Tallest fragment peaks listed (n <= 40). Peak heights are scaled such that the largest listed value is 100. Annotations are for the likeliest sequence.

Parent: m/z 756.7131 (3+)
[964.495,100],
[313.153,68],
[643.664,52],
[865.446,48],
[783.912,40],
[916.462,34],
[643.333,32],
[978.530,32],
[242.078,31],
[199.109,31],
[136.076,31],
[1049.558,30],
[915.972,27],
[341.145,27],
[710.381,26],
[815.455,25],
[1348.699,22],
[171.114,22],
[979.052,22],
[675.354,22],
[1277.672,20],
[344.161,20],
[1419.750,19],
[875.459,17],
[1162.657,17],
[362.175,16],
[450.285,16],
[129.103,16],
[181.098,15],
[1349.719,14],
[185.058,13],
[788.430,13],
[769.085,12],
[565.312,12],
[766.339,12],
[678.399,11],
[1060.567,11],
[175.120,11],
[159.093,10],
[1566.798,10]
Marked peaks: 175.12 (y1 +R); 450.29 (y3 +KF); 565.31 (y4 +D); 678.40 (y5 +L); 815.46 (y6 +H); 978.53 (y7 +Y); 1049.56 (y8 +A); 1162.66 (y9 +I); 1277.67 (y10 +D); 1348.70 (y11 +A); 1419.75 (y12 +A); 710.38 (y12^2); 1566.80 (y13 +F); 783.91 (y13^2); 865.45 (y14^2 +Y); 915.97 (y15^2 +T); 964.50 (y16^2 +P); 185.06 (b2 +SN(-nh3)); 242.08 (b3 +G); 341.15 (b4 +V); 313.15 (a4); 171.11 (internal PT-CO); 181.10 (internal PT-H2O); 199.11 (internal PT); 344.16 (internal PTY-H2O); 362.18 (internal PTY); 136.08 (imm Y)
Top hit: SN(-nh3)GVPTYFAADIAYHLDKFR - 0.70; something unlisted - 0.30
Precursor neutral mass: 2267.117 Da

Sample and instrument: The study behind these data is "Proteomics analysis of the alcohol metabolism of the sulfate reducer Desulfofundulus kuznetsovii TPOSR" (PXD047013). The sample was taken from Desulfofundulus sp. TPOSR. Conditions of this sample: strain: TPOSR (DSM 110707); genome: GCF_011393055.1; material: cells; treatment: lactate (20 mM) as electron donor; time: mid-exponential phase. Enzymatic digestion was performed using trypsin. Acquisition: HCD on Orbitrap Exploris 480.